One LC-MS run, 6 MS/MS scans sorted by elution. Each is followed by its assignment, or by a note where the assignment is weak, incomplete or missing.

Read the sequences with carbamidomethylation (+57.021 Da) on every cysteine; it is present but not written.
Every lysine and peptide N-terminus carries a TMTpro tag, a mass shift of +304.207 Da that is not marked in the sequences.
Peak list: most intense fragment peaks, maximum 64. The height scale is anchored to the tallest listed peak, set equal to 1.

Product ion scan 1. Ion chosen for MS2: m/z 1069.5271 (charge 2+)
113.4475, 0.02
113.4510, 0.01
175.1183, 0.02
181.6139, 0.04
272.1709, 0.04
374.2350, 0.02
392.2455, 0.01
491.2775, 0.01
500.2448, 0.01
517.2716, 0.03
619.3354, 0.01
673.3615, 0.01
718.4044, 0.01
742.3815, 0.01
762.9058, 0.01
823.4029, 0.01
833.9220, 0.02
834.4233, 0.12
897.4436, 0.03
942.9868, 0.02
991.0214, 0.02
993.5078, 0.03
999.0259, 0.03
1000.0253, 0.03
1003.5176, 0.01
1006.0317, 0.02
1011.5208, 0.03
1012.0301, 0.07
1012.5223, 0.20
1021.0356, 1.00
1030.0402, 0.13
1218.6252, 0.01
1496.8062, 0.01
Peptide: S[+79.9663]PSWQRPNQGVPSTGR
Probability: 0.70
Next best: SPS[+79.9663]WQRPNQGVPSTGR, probability 0.15
Peak annotations, taking the likeliest candidate:
113.4475, 0.02 "n/a"
113.4510, 0.01 "n/a"
175.1183, 0.02 "y1"
181.6139, 0.04 "n/a"
272.1709, 0.04 "n/a"
374.2350, 0.02 "n/a"
392.2455, 0.01 "n/a"
491.2775, 0.01 "n/a"
500.2448, 0.01 "y5-NH3"
517.2716, 0.03 "y5"
619.3354, 0.01 "n/a"
673.3615, 0.01 "y7"
718.4044, 0.01 "n/a"
742.3815, 0.01 "n/a"
762.9058, 0.01 "n/a"
823.4029, 0.01 "n/a"
833.9220, 0.02 "y15²⁺"
834.4233, 0.12 "n/a"
897.4436, 0.03 "y9-H2O"
942.9868, 0.02 "n/a"
991.0214, 0.02 "n/a"
993.5078, 0.03 "n/a"
999.0259, 0.03 "n/a"
1000.0253, 0.03 "n/a"
1003.5176, 0.01 "n/a"
1006.0317, 0.02 "n/a"
1011.5208, 0.03 "n/a"
1012.0301, 0.07 "n/a"
1012.5223, 0.20 "y10"
1021.0356, 1.00 "n/a"
1030.0402, 0.13 "n/a"
1218.6252, 0.01 "n/a"
1496.8062, 0.01 "n/a"

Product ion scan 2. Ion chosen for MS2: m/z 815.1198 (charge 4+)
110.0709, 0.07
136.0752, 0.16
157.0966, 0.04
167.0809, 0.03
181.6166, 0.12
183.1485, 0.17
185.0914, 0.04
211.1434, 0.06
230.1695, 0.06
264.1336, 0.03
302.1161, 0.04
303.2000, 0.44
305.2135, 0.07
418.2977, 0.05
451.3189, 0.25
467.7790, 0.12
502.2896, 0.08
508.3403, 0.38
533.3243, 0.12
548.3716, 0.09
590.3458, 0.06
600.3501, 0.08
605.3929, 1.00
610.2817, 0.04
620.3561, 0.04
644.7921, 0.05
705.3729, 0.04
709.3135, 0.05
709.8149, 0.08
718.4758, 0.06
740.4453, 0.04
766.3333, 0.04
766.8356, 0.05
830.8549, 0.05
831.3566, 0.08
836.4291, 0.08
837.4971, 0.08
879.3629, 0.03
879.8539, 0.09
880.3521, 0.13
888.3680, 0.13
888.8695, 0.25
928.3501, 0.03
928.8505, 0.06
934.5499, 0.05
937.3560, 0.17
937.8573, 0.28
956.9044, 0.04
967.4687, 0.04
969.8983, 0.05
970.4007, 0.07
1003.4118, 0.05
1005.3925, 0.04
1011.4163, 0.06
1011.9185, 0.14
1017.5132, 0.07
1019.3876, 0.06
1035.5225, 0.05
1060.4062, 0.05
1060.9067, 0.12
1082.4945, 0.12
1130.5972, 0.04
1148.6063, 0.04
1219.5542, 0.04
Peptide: LDSSEMDHS[+79.9663]ENEDYTMSSPLPGK
Probability: 0.99
Next best: none
Mods: phosphorylation on S9 | Chemical formula: C121[13C]14H212N29[15N]4O53PS2 | Calculated mass: 3256.4438 Da | Residues the ladder does not order: S4-E5, S9-D13, Y14-P19
Peak annotations:
110.0709, 0.07 "immonium H"
136.0752, 0.16 "immonium Y"
157.0966, 0.04 "internal SP-CO"
167.0809, 0.03 "internal SP-H2O"
181.6166, 0.12 "n/a"
183.1485, 0.17 "internal PL-CO"
185.0914, 0.04 "internal SP"
211.1434, 0.06 "internal PL"
230.1695, 0.06 "n/a"
264.1336, 0.03 "n/a"
302.1161, 0.04 "n/a"
303.2000, 0.44 "y3²⁺"
305.2135, 0.07 "tag ion"
418.2977, 0.05 "b1"
451.3189, 0.25 "y1"
467.7790, 0.12 "n/a"
502.2896, 0.08 "n/a"
508.3403, 0.38 "y2"
533.3243, 0.12 "b2"
548.3716, 0.09 "n/a"
590.3458, 0.06 "n/a"
600.3501, 0.08 "n/a"
605.3929, 1.00 "y3"
610.2817, 0.04 "b8²⁺"
620.3561, 0.04 "b3"
644.7921, 0.05 "b9-H3PO4²⁺"
705.3729, 0.04 "n/a"
709.3135, 0.05 "b10-H3PO4²⁺"
709.8149, 0.08 "b10-H3PO4²⁺ isotope"
718.4758, 0.06 "y4"
740.4453, 0.04 "n/a"
766.3333, 0.04 "b11-H3PO4²⁺"
766.8356, 0.05 "b11-H3PO4²⁺ isotope"
830.8549, 0.05 "b12-H3PO4²⁺"
831.3566, 0.08 "b12-H3PO4²⁺ isotope"
836.4291, 0.08 "b5"
837.4971, 0.08 "n/a"
879.3629, 0.03 "n/a"
879.8539, 0.09 "n/a"
880.3521, 0.13 "n/a"
888.3680, 0.13 "b13-H3PO4²⁺"
888.8695, 0.25 "b13-H3PO4²⁺ isotope"
928.3501, 0.03 "b13-H2O²⁺"
928.8505, 0.06 "b13-NH3²⁺"
934.5499, 0.05 "n/a"
937.3560, 0.17 "b13²⁺"
937.8573, 0.28 "b13²⁺ isotope"
956.9044, 0.04 "n/a"
967.4687, 0.04 "b6"
969.8983, 0.05 "b14-H3PO4²⁺"
970.4007, 0.07 "b14-H3PO4²⁺ isotope"
1003.4118, 0.05 "n/a"
1005.3925, 0.04 "n/a"
1011.4163, 0.06 "n/a"
1011.9185, 0.14 "n/a"
1017.5132, 0.07 "n/a"
1019.3876, 0.06 "n/a"
1035.5225, 0.05 "n/a"
1060.4062, 0.05 "b15-H2O²⁺"
1060.9067, 0.12 "b15-NH3²⁺"
1082.4945, 0.12 "b7"
1130.5972, 0.04 "n/a"
1148.6063, 0.04 "n/a"
1219.5542, 0.04 "b8"

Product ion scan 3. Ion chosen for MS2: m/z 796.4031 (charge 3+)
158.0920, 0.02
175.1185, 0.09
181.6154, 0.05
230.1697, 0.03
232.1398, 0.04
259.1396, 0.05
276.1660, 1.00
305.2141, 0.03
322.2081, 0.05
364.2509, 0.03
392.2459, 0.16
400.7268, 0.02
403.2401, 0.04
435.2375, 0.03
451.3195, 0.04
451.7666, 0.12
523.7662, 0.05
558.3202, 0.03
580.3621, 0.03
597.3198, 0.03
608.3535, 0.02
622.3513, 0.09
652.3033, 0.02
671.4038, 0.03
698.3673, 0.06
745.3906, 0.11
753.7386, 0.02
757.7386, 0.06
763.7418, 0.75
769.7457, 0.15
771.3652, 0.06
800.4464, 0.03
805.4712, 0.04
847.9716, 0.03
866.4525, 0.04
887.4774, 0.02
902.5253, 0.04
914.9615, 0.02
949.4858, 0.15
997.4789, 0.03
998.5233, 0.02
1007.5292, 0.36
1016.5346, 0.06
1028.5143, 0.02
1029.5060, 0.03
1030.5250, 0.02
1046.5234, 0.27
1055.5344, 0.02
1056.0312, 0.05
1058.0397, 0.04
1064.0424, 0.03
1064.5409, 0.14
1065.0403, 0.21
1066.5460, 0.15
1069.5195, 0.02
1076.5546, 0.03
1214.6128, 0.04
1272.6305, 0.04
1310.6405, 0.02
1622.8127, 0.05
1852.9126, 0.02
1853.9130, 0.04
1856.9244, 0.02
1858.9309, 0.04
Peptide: SPS[+79.9663]LESLSRPPSLGFGDTR
Probability: 0.90
Next best: S[+79.9663]PSLESLSRPPSLGFGDTR, probability 0.05
Mods: phosphorylation on S3 | Chemical formula: C94[13C]7H165N26[15N]2O36P | Calculated mass: 2386.1854 Da | Residues the ladder does not order: P2-S3, L4-E5, S6-R9, P10-S12, G14-D17
Peak annotations, taking the likeliest candidate:
158.0920, 0.02 "y1-NH3"
175.1185, 0.09 "y1"
181.6154, 0.05 "n/a"
230.1697, 0.03 "n/a"
232.1398, 0.04 "n/a"
259.1396, 0.05 "y2-NH3"
276.1660, 1.00 "y2"
305.2141, 0.03 "tag ion"
322.2081, 0.05 "n/a"
364.2509, 0.03 "a1"
392.2459, 0.16 "b1"
400.7268, 0.02 "n/a"
403.2401, 0.04 "n/a"
435.2375, 0.03 "n/a"
451.3195, 0.04 "n/a"
451.7666, 0.12 "n/a"
523.7662, 0.05 "y10²⁺"
558.3202, 0.03 "b3-H3PO4"
580.3621, 0.03 "n/a"
597.3198, 0.03 "n/a"
608.3535, 0.02 "n/a"
622.3513, 0.09 "b9-H3PO4²⁺"
652.3033, 0.02 "y6"
671.4038, 0.03 "b4-H3PO4"
698.3673, 0.06 "n/a"
745.3906, 0.11 "y14²⁺"
753.7386, 0.02 "n/a"
757.7386, 0.06 "n/a"
763.7418, 0.75 "prec-H3PO4³⁺"
769.7457, 0.15 "n/a"
771.3652, 0.06 "n/a"
800.4464, 0.03 "b5-H3PO4"
805.4712, 0.04 "n/a"
847.9716, 0.03 "b14-H3PO4²⁺"
866.4525, 0.04 "y16²⁺"
887.4774, 0.02 "b6-H3PO4"
902.5253, 0.04 "n/a"
914.9615, 0.02 "n/a"
949.4858, 0.15 "n/a"
997.4789, 0.03 "n/a"
998.5233, 0.02 "n/a"
1007.5292, 0.36 "b17-H3PO4²⁺"
1016.5346, 0.06 "n/a"
1028.5143, 0.02 "y10-H2O"
1029.5060, 0.03 "y10-NH3"
1030.5250, 0.02 "n/a"
1046.5234, 0.27 "y10"
1055.5344, 0.02 "n/a"
1056.0312, 0.05 "n/a"
1058.0397, 0.04 "n/a"
1064.0424, 0.03 "n/a"
1064.5409, 0.14 "n/a"
1065.0403, 0.21 "n/a"
1066.5460, 0.15 "n/a"
1069.5195, 0.02 "n/a"
1076.5546, 0.03 "n/a"
1214.6128, 0.04 "n/a"
1272.6305, 0.04 "y12-NH3"
1310.6405, 0.02 "n/a"
1622.8127, 0.05 "b12"
1852.9126, 0.02 "n/a"
1853.9130, 0.04 "n/a"
1856.9244, 0.02 "n/a"
1858.9309, 0.04 "n/a"

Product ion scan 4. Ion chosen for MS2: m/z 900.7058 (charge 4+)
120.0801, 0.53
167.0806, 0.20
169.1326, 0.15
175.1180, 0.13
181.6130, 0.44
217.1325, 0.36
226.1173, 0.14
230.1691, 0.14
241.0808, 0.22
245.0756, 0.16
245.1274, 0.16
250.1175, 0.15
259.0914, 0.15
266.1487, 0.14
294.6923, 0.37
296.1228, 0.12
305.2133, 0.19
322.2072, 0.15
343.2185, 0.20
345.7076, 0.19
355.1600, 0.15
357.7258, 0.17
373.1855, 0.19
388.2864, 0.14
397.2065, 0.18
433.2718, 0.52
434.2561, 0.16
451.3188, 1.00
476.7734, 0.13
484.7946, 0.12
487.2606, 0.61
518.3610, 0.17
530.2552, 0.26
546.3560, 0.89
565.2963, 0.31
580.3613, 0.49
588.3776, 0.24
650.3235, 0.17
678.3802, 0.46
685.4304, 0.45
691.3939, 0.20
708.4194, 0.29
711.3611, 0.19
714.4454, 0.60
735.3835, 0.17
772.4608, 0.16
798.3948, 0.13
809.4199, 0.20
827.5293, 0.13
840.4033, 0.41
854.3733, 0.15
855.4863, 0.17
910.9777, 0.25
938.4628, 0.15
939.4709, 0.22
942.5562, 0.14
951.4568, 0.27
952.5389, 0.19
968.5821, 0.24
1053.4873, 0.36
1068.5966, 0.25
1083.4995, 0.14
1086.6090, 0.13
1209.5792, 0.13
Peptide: QLPALDGSLMGPES[+79.9663]PPAQEEEAPVSPHK
Probability: 0.85
Next best: none of these, probability 0.15
Mods: phosphorylation on S14 | Chemical formula: C142[13C]14H250N35[15N]4O53PS | Calculated mass: 3598.7876 Da | Residues the ladder does not order: P3-A4, G7-S8, L9-A22, P23-V24
Peak annotations:
120.0801, 0.53 "n/a"
167.0806, 0.20 "n/a"
169.1326, 0.15 "n/a"
175.1180, 0.13 "n/a"
181.6130, 0.44 "n/a"
217.1325, 0.36 "n/a"
226.1173, 0.14 "n/a"
230.1691, 0.14 "n/a"
241.0808, 0.22 "n/a"
245.0756, 0.16 "n/a"
245.1274, 0.16 "n/a"
250.1175, 0.15 "n/a"
259.0914, 0.15 "n/a"
266.1487, 0.14 "internal PPA"
294.6923, 0.37 "y2²⁺"
296.1228, 0.12 "n/a"
305.2133, 0.19 "tag ion"
322.2072, 0.15 "n/a"
343.2185, 0.20 "y3²⁺"
345.7076, 0.19 "n/a"
355.1600, 0.15 "n/a"
357.7258, 0.17 "n/a"
373.1855, 0.19 "n/a"
388.2864, 0.14 "n/a"
397.2065, 0.18 "internal PALD"
433.2718, 0.52 "b1"
434.2561, 0.16 "n/a"
451.3188, 1.00 "y1"
476.7734, 0.13 "n/a"
484.7946, 0.12 "y6²⁺"
487.2606, 0.61 "n/a"
518.3610, 0.17 "a2"
530.2552, 0.26 "n/a"
546.3560, 0.89 "b2"
565.2963, 0.31 "n/a"
580.3613, 0.49 "n/a"
588.3776, 0.24 "y2"
650.3235, 0.17 "n/a"
678.3802, 0.46 "n/a"
685.4304, 0.45 "y3"
691.3939, 0.20 "n/a"
708.4194, 0.29 "n/a"
711.3611, 0.19 "n/a"
714.4454, 0.60 "b4"
735.3835, 0.17 "n/a"
772.4608, 0.16 "y4"
798.3948, 0.13 "n/a"
809.4199, 0.20 "n/a"
827.5293, 0.13 "b5"
840.4033, 0.41 "n/a"
854.3733, 0.15 "n/a"
855.4863, 0.17 "n/a"
910.9777, 0.25 "n/a"
938.4628, 0.15 "n/a"
939.4709, 0.22 "n/a"
942.5562, 0.14 "b6"
951.4568, 0.27 "n/a"
952.5389, 0.19 "n/a"
968.5821, 0.24 "y6"
1053.4873, 0.36 "n/a"
1068.5966, 0.25 "b8-H2O"
1083.4995, 0.14 "n/a"
1086.6090, 0.13 "b8"
1209.5792, 0.13 "n/a"

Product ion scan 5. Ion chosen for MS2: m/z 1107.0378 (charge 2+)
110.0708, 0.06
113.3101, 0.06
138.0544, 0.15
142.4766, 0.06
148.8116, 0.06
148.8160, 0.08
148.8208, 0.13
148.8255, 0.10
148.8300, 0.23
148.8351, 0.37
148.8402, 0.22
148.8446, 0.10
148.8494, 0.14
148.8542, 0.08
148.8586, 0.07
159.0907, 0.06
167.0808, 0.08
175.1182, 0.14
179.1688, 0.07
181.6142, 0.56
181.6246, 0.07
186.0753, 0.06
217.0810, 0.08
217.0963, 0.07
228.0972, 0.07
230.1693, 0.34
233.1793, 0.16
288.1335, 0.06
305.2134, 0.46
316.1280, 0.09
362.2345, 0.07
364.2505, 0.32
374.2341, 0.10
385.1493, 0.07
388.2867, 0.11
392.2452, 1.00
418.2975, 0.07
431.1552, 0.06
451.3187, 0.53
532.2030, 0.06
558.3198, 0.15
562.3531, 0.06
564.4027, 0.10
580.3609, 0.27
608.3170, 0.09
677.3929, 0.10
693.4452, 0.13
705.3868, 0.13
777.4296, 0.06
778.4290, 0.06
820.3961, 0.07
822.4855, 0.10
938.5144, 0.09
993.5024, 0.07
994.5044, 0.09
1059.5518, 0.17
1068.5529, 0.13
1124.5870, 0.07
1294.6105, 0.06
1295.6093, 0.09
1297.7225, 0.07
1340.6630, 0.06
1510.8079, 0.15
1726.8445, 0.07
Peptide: SPS[+79.9663]FASEWDEIEK
Probability: 0.85
Next best: SPSFAS[+79.9663]EWDEIEK, probability 0.10
Mods: phosphorylation on S3 | Chemical formula: C84[13C]14H148N17[15N]4O34P | Calculated mass: 2212.0586 Da | Residues the ladder does not order: P2-D9
Peak annotations, taking the likeliest candidate:
110.0708, 0.06 "n/a"
113.3101, 0.06 "n/a"
138.0544, 0.15 "n/a"
142.4766, 0.06 "n/a"
148.8116, 0.06 "n/a"
148.8160, 0.08 "n/a"
148.8208, 0.13 "n/a"
148.8255, 0.10 "n/a"
148.8300, 0.23 "n/a"
148.8351, 0.37 "n/a"
148.8402, 0.22 "n/a"
148.8446, 0.10 "n/a"
148.8494, 0.14 "n/a"
148.8542, 0.08 "n/a"
148.8586, 0.07 "n/a"
159.0907, 0.06 "immonium W"
167.0808, 0.08 "n/a"
175.1182, 0.14 "n/a"
179.1688, 0.07 "n/a"
181.6142, 0.56 "n/a"
181.6246, 0.07 "n/a"
186.0753, 0.06 "n/a"
217.0810, 0.08 "n/a"
217.0963, 0.07 "n/a"
228.0972, 0.07 "n/a"
230.1693, 0.34 "n/a"
233.1793, 0.16 "n/a"
288.1335, 0.06 "n/a"
305.2134, 0.46 "tag ion"
316.1280, 0.09 "n/a"
362.2345, 0.07 "n/a"
364.2505, 0.32 "a1"
374.2341, 0.10 "n/a"
385.1493, 0.07 "n/a"
388.2867, 0.11 "n/a"
392.2452, 1.00 "b1"
418.2975, 0.07 "n/a"
431.1552, 0.06 "internal EWD"
451.3187, 0.53 "y1"
532.2030, 0.06 "n/a"
558.3198, 0.15 "b3-H3PO4"
562.3531, 0.06 "y2-H2O"
564.4027, 0.10 "n/a"
580.3609, 0.27 "y2"
608.3170, 0.09 "n/a"
677.3929, 0.10 "n/a"
693.4452, 0.13 "y3"
705.3868, 0.13 "b4-H3PO4"
777.4296, 0.06 "n/a"
778.4290, 0.06 "n/a"
820.3961, 0.07 "n/a"
822.4855, 0.10 "y4"
938.5144, 0.09 "n/a"
993.5024, 0.07 "n/a"
994.5044, 0.09 "n/a"
1059.5518, 0.17 "n/a"
1068.5529, 0.13 "n/a"
1124.5870, 0.07 "n/a"
1294.6105, 0.06 "n/a"
1295.6093, 0.09 "n/a"
1297.7225, 0.07 "n/a"
1340.6630, 0.06 "n/a"
1510.8079, 0.15 "n/a"
1726.8445, 0.07 "n/a"

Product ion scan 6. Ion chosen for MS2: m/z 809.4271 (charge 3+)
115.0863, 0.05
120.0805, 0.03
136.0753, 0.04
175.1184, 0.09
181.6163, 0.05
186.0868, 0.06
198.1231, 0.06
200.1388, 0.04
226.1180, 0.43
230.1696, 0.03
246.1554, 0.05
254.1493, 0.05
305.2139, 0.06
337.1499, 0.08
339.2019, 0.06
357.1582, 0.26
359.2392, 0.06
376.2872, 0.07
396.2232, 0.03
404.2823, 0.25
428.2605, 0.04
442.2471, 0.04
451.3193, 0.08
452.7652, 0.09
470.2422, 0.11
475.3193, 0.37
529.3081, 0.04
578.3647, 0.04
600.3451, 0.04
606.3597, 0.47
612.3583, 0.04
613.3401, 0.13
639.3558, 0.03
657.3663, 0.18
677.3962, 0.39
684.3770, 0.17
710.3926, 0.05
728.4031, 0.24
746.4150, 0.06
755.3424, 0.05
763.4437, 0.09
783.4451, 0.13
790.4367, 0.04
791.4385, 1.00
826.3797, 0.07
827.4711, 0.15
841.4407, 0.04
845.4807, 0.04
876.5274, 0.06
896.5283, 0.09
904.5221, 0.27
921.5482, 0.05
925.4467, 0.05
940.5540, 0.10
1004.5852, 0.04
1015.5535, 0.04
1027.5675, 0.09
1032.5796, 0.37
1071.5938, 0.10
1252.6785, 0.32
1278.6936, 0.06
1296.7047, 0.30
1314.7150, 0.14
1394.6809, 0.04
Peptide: VAMANIQPQMLVAGATS[+79.9663]IAR
Probability: 0.95
Next best: none
Mods: phosphorylation on S17 | Chemical formula: C95[13C]7H178N27[15N]2O32PS2 | Calculated mass: 2425.2547 Da | Residues the ladder does not order: P8-L11, G14-S17
Peak annotations:
115.0863, 0.05 "n/a"
120.0805, 0.03 "n/a"
136.0753, 0.04 "n/a"
175.1184, 0.09 "y1"
181.6163, 0.05 "n/a"
186.0868, 0.06 "internal AN"
198.1231, 0.06 "internal QP-CO"
200.1388, 0.04 "n/a"
226.1180, 0.43 "internal QP"
230.1696, 0.03 "n/a"
246.1554, 0.05 "y2"
254.1493, 0.05 "n/a"
305.2139, 0.06 "tag ion"
337.1499, 0.08 "n/a"
339.2019, 0.06 "internal IQP"
357.1582, 0.26 "internal PQM"
359.2392, 0.06 "y3"
376.2872, 0.07 "a1"
396.2232, 0.03 "n/a"
404.2823, 0.25 "b1"
428.2605, 0.04 "y4-H3PO4"
442.2471, 0.04 "n/a"
451.3193, 0.08 "n/a"
452.7652, 0.09 "n/a"
470.2422, 0.11 "internal PQML"
475.3193, 0.37 "b2"
529.3081, 0.04 "y5-H3PO4"
578.3647, 0.04 "a3"
600.3451, 0.04 "y6-H3PO4"
606.3597, 0.47 "b3"
612.3583, 0.04 "n/a"
613.3401, 0.13 "n/a"
639.3558, 0.03 "n/a"
657.3663, 0.18 "y7-H3PO4"
677.3962, 0.39 "b4"
684.3770, 0.17 "n/a"
710.3926, 0.05 "n/a"
728.4031, 0.24 "y8-H3PO4"
746.4150, 0.06 "n/a"
755.3424, 0.05 "y7"
763.4437, 0.09 "a5"
783.4451, 0.13 "n/a"
790.4367, 0.04 "n/a"
791.4385, 1.00 "b5"
826.3797, 0.07 "y8"
827.4711, 0.15 "y9-H3PO4"
841.4407, 0.04 "n/a"
845.4807, 0.04 "n/a"
876.5274, 0.06 "a6"
896.5283, 0.09 "n/a"
904.5221, 0.27 "b6"
921.5482, 0.05 "n/a"
925.4467, 0.05 "y9"
940.5540, 0.10 "y10-H3PO4"
1004.5852, 0.04 "a7"
1015.5535, 0.04 "b7-NH3"
1027.5675, 0.09 "n/a"
1032.5796, 0.37 "b7"
1071.5938, 0.10 "y11-H3PO4"
1252.6785, 0.32 "n/a"
1278.6936, 0.06 "n/a"
1296.7047, 0.30 "y13-H3PO4"
1314.7150, 0.14 "n/a"
1394.6809, 0.04 "y13"

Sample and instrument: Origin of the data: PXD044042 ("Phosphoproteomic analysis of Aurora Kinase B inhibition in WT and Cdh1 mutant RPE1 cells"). The sample is from Homo sapiens. Sample conditions: strain: RPE1; material: cells; tmt mix: wild type and Cdh1 mutant, barasertib and untreated. Digest: trypsin. The spectra come from Orbitrap Eclipse, and fragmentation was by HCD.